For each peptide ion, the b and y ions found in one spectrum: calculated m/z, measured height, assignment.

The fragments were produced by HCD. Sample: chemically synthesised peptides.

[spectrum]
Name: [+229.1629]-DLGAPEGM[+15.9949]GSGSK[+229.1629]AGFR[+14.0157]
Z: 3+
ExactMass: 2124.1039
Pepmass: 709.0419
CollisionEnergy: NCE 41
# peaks
586.340: 100.0 b(4)
345.197: 72.0 b(1)
515.303: 57.0 b(3)
189.135: 36.0 y(1)
458.281: 23.0 b(2)
555.317: 19.0 y(9)++
483.290: 18.0 y(7)++
812.435: 13.0 b(6)
869.457: 11.0 b(7)
464.262: 9.0 y(4)
411.263: 8.0 y(5)++
526.806: 7.0 y(8)++
393.224: 6.0 y(3)
683.393: 6.0 b(5)
1109.626: 5.0 y(9)
336.203: 3.0 y(2)
454.779: 3.0 y(6)++
965.573: 3.0 y(7)
770.393: 2.0 y(13)++
1052.605: 2.0 y(8)
657.345: 1.0 y(11)++
895.461: 1.0 b(15)++

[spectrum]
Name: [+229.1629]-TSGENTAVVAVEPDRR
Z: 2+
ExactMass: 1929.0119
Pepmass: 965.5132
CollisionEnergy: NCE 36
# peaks
175.119: 100.0 y(1)
331.218: 76.0 b(1)
989.510: 35.0 b(8)
890.442: 34.0 b(7)
1088.578: 26.0 b(9)
878.457: 22.0 b(15)++
604.314: 19.0 b(4)
1159.616: 16.0 b(10)
718.357: 15.0 b(5)
819.405: 15.0 b(6)
1387.727: 12.0 b(12)
418.250: 11.0 b(2)
543.300: 11.0 y(4)
1258.684: 9.0 b(11)
475.271: 6.0 b(3)
842.448: 4.0 y(7)
1599.806: 4.0 y(15)
800.407: 3.0 y(15)++
941.516: 3.0 y(8)

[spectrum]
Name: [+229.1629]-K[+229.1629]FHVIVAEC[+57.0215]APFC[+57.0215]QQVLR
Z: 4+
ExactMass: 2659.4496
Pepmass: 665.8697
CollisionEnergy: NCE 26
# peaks
524.274: 100.0 y(8)++
1047.540: 83.0 y(8)
807.466: 79.0 b(10)++
691.932: 60.0 b(8)++
771.947: 43.0 b(9)++
591.892: 36.0 b(6)++
803.419: 32.0 y(6)
627.410: 28.0 b(7)++
542.358: 21.0 b(5)++
461.624: 19.0 b(8)+++
950.488: 17.0 y(7)
514.967: 15.0 b(9)+++
643.389: 15.0 y(5)
394.930: 13.0 b(6)+++
485.816: 13.0 b(4)++
418.609: 11.0 b(7)+++
175.119: 9.0 y(1)
288.203: 9.0 y(2)
559.792: 8.0 y(9)++
929.526: 7.0 b(12)++
387.271: 6.0 y(3)
1118.578: 6.0 y(9)
361.908: 4.0 b(5)+++
402.213: 4.0 y(6)++
436.281: 3.0 b(3)++
538.646: 3.0 b(10)+++
758.736: 3.0 b(15)+++
791.759: 3.0 b(16)+++
324.213: 2.0 b(4)+++
475.747: 2.0 y(7)++
570.997: 2.0 b(11)+++
716.050: 1.0 b(14)+++
1009.541: 1.0 b(13)++
1278.608: 1.0 y(10)

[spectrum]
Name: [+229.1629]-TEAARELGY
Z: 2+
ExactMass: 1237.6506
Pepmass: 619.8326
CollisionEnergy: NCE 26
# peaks
779.405: 100.0 y(7)
379.722: 69.1 b(5)++
529.296: 67.3 b(8)++
460.260: 58.2 b(2)
908.447: 58.2 y(8)
444.243: 54.5 b(6)++
500.785: 54.5 b(7)++
602.335: 50.9 b(4)
239.103: 49.1 y(2)
531.298: 38.2 b(3)
331.218: 29.1 b(1)
708.367: 25.5 y(6)
352.187: 21.8 y(3)
182.081: 18.2 y(1)

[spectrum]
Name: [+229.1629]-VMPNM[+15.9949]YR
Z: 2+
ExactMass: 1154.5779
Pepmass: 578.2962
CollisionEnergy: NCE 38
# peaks
460.279: 100.0 b(2)
329.239: 86.0 b(1)
175.119: 76.0 y(1)
671.375: 50.0 b(4)
338.182: 22.0 y(2)
696.313: 9.0 y(5)
818.410: 8.0 b(5)
827.354: 8.0 y(6)
557.332: 3.0 b(3)
348.660: 1.0 y(5)++

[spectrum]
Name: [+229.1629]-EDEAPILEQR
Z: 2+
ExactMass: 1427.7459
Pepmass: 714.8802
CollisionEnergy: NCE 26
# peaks
303.178: 100.0 y(2)
1126.583: 81.0 b(8)
474.240: 62.0 b(2)
955.521: 54.0 y(8)
603.282: 33.0 b(3)
674.319: 29.0 b(4)
826.478: 24.0 y(7)
175.119: 21.0 y(1)
997.540: 20.0 b(7)
884.456: 19.0 b(6)
755.441: 18.0 y(6)
359.213: 16.0 b(1)
1070.548: 14.0 y(9)
1254.641: 12.0 b(9)